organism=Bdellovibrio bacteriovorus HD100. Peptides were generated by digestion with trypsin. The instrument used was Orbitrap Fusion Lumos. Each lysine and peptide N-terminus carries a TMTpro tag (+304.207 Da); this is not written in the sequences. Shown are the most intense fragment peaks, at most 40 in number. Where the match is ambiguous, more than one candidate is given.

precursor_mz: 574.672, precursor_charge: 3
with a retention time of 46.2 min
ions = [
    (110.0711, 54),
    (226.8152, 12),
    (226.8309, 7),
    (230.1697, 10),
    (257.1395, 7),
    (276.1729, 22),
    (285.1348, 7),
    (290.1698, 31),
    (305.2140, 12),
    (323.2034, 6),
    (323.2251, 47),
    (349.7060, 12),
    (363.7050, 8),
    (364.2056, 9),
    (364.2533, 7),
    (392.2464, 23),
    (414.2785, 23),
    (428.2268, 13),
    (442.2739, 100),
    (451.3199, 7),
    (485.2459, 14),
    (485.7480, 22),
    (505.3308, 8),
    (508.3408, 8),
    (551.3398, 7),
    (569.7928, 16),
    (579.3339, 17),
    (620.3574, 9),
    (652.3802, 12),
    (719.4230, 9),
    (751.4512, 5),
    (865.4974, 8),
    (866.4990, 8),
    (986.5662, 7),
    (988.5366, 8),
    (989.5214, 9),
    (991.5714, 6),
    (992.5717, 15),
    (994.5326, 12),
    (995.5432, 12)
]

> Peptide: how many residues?
Number of residues: 11.

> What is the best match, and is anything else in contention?
ESVVISGTHGK
Reliability: 95%
Alternative assignments: none

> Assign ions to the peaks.
451.3199 [y(1)]; 508.3408 [y(2)]; 323.2034 [y(3)++]; 620.3574 [b(3)]; 719.4230 [b(4)]; 986.5662 [y(7)-NH3]; 110.0711 [Imm-H]; 305.2140 [whole tag]

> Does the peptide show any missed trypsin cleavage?
It has none.

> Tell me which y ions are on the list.
y1, y2 and y3.

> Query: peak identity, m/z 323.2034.
m/z 323.2034 is due to y(3)++, that is, the last 3 residues (HGK), charge 2+.